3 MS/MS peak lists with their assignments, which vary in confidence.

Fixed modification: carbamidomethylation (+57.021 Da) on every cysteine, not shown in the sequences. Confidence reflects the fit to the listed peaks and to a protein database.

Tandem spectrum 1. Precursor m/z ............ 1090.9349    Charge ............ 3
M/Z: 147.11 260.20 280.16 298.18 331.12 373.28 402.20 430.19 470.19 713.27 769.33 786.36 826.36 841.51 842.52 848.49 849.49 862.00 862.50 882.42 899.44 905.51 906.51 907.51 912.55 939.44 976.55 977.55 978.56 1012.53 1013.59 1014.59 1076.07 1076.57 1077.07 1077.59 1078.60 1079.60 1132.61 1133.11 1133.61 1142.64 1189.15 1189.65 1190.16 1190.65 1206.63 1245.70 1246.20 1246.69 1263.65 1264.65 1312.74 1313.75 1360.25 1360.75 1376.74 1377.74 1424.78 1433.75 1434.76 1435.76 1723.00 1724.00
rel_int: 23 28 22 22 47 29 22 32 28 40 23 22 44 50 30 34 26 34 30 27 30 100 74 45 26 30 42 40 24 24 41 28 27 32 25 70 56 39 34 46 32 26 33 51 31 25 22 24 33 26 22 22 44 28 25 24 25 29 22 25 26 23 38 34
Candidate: unidentified
Observed mass: 3269.783 Da

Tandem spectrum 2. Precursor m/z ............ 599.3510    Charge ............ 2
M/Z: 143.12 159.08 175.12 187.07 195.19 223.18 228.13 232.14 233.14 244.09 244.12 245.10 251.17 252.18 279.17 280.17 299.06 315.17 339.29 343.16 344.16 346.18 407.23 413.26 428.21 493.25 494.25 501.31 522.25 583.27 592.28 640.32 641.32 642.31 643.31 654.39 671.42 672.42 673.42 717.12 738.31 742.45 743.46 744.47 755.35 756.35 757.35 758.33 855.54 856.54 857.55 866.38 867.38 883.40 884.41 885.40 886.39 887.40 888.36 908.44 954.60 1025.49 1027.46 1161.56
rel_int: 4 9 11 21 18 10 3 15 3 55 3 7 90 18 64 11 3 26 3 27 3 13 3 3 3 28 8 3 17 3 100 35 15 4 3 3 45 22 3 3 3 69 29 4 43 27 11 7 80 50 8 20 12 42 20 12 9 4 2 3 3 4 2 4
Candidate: no peptide assigned
Observed mass: 1196.687 Da

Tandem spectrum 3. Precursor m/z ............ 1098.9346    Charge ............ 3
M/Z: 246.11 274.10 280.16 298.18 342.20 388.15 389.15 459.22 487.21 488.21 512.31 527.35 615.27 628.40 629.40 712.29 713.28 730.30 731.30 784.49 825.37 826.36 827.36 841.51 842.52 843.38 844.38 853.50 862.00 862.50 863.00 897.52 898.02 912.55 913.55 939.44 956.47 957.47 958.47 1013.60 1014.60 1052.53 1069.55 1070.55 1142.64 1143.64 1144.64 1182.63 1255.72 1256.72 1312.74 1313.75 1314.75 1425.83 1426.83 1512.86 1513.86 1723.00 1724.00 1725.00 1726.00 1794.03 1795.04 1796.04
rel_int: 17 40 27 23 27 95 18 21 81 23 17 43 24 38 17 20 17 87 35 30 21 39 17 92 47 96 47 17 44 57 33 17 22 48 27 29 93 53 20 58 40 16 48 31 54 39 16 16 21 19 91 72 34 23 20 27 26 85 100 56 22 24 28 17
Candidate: unassigned
Observed mass: 3293.782 Da

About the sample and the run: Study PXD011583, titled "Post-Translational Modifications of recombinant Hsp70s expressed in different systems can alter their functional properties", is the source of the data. Sample details: extract: in-gel trypsin digest. Spectra from Q Exactive. Fragment m/z values are accurate only to about 0.5.